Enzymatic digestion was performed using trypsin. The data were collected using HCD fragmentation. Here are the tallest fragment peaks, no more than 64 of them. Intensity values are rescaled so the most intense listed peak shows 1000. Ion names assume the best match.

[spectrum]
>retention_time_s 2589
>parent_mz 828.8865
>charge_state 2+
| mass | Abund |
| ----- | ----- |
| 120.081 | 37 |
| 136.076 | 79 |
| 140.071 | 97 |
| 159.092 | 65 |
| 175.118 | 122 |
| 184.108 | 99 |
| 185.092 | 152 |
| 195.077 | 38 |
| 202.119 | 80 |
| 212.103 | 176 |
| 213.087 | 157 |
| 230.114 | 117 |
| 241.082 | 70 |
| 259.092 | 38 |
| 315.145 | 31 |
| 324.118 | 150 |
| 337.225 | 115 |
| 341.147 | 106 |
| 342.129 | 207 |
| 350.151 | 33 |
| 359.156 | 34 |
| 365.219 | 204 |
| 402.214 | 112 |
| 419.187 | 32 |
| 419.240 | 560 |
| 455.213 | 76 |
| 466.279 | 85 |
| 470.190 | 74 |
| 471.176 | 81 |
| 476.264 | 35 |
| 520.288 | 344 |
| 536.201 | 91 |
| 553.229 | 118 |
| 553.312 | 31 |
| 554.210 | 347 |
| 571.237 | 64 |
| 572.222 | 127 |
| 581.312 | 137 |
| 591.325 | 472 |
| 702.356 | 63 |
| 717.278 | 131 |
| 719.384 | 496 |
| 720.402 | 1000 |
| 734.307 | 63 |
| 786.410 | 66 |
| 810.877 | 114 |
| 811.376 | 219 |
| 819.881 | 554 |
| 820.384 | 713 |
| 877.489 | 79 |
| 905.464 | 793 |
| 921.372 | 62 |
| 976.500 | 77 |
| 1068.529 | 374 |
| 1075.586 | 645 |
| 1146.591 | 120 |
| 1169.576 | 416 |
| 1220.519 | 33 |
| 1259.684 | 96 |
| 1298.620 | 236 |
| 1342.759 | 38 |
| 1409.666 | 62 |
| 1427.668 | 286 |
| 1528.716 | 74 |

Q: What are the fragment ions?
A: {"y1 +R": 175.12, "y3 +PF": 419.24, "y4 +T": 520.29, "y5 +A": 591.33, "y6 +Q": 719.38, "y7 +W": 905.46, "y8 +Y": 1068.53, "y9 +T": 1169.58, "y10 +Q[Deamidated]": 1298.62, "y11 +E": 1427.67, "y12 +T": 1528.72, "b2 +QT": 230.11, "b3 +E": 359.16, "y3-NH3": 402.21, "y6-NH3": 702.36, "b2-H2O": 212.10, "b2-NH3": 213.09, "b3-H2O": 341.15, "b3-NH3": 342.13, "b4-H2O": 470.19, "b4-NH3": 471.18, "b5-H2O": 571.24, "b5-NH3": 572.22, "b6-H2O": 734.31, "b7-NH3": 921.37, "b10-H2O": 1220.52, "a2": 202.12, "precursor-H2O++": 819.88, "internal EQ[Deamidated]-H2O": 241.08, "internal EQ[Deamidated]": 259.09, "internal WQ": 315.15, "internal YW": 350.15, "imm. F": 120.08, "imm. Y": 136.08, "imm. W": 159.09, "precursor-H2O++ iso1": 820.38}

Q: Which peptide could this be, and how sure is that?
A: QTEQ[Deamidated]TYWQATPFR, 0.99

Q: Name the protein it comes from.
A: Thrombospondin-3 (THBS3, P49746), residues 811 to 823; number of other genes with the same peptide: 1.